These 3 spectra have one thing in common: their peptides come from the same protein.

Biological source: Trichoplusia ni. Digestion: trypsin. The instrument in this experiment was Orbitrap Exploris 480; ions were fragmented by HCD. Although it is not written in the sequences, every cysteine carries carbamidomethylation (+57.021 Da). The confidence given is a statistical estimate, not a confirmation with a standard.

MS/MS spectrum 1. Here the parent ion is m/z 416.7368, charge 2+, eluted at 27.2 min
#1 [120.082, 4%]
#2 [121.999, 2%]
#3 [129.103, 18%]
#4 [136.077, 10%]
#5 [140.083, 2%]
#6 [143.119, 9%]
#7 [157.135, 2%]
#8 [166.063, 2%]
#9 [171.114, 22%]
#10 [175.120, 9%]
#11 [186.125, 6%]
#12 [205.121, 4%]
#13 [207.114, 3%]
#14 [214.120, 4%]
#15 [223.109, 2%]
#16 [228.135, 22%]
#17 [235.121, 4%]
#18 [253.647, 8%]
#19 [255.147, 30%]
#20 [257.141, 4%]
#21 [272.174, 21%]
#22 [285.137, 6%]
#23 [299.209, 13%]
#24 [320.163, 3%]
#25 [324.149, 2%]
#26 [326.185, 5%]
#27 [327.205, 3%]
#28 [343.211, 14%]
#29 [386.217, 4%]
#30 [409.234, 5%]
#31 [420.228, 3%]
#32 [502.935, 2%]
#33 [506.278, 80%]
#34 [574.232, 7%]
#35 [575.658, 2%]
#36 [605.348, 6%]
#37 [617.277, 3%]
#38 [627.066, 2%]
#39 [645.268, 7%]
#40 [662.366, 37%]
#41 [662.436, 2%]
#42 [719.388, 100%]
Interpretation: LGGVYAPR - 0.99
Peaks accounted for:
* 175.120 = y1
* 272.174 = y2
* 343.211 = y3
* 506.278 = y4
* 605.348 = y5
* 662.366 = y6
* 719.388 = y7
* 171.114 = b2
* 228.135 = b3
* 327.205 = b4
* 255.147 = y2-NH3
* 326.185 = y3-NH3
* 143.119 = a2
* 299.209 = a4
* 214.120 = internal GGV
* 320.163 = internal GVY
* 136.077 = immonium Y

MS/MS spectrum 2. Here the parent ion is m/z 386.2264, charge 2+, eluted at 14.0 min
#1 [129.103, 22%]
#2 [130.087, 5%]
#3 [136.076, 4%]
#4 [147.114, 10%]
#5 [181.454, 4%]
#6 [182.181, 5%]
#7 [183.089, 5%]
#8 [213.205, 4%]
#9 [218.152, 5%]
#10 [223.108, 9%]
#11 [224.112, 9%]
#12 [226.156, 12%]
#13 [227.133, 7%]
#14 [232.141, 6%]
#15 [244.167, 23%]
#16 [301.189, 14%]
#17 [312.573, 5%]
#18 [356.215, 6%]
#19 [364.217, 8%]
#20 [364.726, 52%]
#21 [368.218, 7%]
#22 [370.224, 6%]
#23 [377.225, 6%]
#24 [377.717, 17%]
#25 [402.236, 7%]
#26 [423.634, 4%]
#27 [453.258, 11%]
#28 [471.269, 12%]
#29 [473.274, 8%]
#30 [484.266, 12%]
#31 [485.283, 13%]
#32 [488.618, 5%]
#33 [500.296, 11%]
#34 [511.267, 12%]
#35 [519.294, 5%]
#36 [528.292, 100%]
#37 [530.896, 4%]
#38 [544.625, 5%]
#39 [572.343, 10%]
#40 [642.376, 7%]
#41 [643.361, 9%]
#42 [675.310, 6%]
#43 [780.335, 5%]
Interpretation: (carb)-RVATGPK - 0.90
Peaks accounted for:
* 147.114 = y1
* 244.167 = y2
* 301.189 = y3
* 402.236 = y4
* 473.274 = y5
* 572.343 = y6
* 370.224 = b3
* 471.269 = b4
* 528.292 = b5
* 129.103 = y1-H2O
* 130.087 = y1-NH3
* 226.156 = y2-H2O
* 453.258 = b4-H2O
* 227.133 = b4-H2O 2+
* 511.267 = b5-NH3
* 500.296 = a5
* 377.225 = precursor-H2O 2+
* 377.717 = precursor-NH3 2+

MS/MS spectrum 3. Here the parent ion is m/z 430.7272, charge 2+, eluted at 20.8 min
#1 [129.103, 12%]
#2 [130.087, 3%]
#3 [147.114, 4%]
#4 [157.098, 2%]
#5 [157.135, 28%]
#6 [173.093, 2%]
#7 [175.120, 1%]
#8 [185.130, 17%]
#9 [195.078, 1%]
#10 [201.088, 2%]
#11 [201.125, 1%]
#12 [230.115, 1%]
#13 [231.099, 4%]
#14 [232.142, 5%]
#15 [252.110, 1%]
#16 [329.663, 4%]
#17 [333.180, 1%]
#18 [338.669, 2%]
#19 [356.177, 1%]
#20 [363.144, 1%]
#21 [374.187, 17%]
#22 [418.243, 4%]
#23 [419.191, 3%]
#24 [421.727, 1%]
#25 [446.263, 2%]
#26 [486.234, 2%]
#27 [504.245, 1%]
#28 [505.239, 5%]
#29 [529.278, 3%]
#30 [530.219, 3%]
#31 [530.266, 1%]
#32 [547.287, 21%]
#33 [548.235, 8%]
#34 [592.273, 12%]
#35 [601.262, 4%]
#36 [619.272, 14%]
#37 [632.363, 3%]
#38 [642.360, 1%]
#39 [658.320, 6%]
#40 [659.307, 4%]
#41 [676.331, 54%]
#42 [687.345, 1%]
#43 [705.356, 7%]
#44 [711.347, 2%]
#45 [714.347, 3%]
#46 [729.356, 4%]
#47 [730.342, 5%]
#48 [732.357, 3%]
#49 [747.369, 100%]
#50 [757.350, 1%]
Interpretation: IAEERDK - 0.99
Peaks accounted for:
* 147.114 = y1
* 418.243 = y3
* 547.287 = y4
* 676.331 = y5
* 338.669 = y5 2+
* 747.369 = y6
* 374.187 = y6 2+
* 185.130 = b2
* 714.347 = b6
* 129.103 = y1-H2O
* 130.087 = y1-NH3
* 529.278 = y4-H2O
* 530.266 = y4-NH3
* 658.320 = y5-H2O
* 659.307 = y5-NH3
* 329.663 = y5-H2O 2+
* 729.356 = y6-H2O
* 730.342 = y6-NH3
* 157.135 = a2
* 421.727 = precursor-H2O 2+
* 173.093 = internal AE-CO
* 201.088 = internal AE
* 486.234 = internal AEER

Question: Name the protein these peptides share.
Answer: 40S ribosomal protein S4 (LOC113495374, A0A7E5VNH5).

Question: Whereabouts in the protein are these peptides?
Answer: LGGVYAPR (23-30), RVATGPK (128-134), IAEERDK (248-254).

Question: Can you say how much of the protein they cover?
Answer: 22 of 263 residues; coverage 8%.